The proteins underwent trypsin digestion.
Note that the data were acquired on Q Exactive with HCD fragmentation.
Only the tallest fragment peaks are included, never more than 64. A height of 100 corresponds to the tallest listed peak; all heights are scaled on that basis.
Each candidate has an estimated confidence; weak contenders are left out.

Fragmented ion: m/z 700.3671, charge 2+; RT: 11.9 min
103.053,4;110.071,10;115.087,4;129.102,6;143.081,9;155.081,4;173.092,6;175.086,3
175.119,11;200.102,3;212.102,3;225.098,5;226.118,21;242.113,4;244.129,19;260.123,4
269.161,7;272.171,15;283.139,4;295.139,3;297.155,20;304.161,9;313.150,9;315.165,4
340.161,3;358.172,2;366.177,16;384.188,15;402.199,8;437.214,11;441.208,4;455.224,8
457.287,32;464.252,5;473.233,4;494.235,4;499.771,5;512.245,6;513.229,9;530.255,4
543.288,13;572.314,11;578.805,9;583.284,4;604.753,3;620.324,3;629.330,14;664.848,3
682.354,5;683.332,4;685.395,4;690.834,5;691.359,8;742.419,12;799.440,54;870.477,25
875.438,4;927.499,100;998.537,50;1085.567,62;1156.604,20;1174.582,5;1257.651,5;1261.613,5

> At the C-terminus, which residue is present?
R, arginine.

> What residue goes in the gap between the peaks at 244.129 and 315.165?
The gap is 71.036, which matches alanine (A), residue mass 71.037.

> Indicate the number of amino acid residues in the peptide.
Its length is 16 residues.

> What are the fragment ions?
927.499 y10
1085.567 y12
799.440 y8
998.537 y11
457.287 y4
870.477 y9
226.118 b3-H2O
1156.604 y13
297.155 b4-H2O
244.129 b3
384.188 b5-H2O
272.171 y2
629.330 y14^2
543.288 y12^2
742.419 y7
572.314 y5
175.119 y1
578.805 y13^2
143.081 b2
455.224 b6-H2O
691.359 prec-H2O^2
402.199 b5
512.245 b7-H2O
173.092 AT internal
464.252 y10^2
1257.651 y14
499.771 y11^2
315.165 b4
685.395 y6
242.113 TAS-H2O internal
530.255 b7
115.087 a2
155.081 AT-H2O internal
473.233 b6
260.123 TAS internal
583.284 b8-H2O
200.102 AGA internal
620.324 y14-H2O^2
664.848 y15^2

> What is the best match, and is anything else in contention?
{"AATASAGAGGIDGKPR": "very high"}

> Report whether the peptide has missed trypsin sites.
No, none.

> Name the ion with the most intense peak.
The signal at m/z 927.499 is annotated y10: the last 10 residues (GAGGIDGKPR), charge 1+.

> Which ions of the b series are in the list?
b2, b3, b4, b5, b6 and b7.

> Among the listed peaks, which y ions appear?
y1, y2, y4, y5, y6, y7, y8, y9, y10, y11, y12, y13, y14 and y15.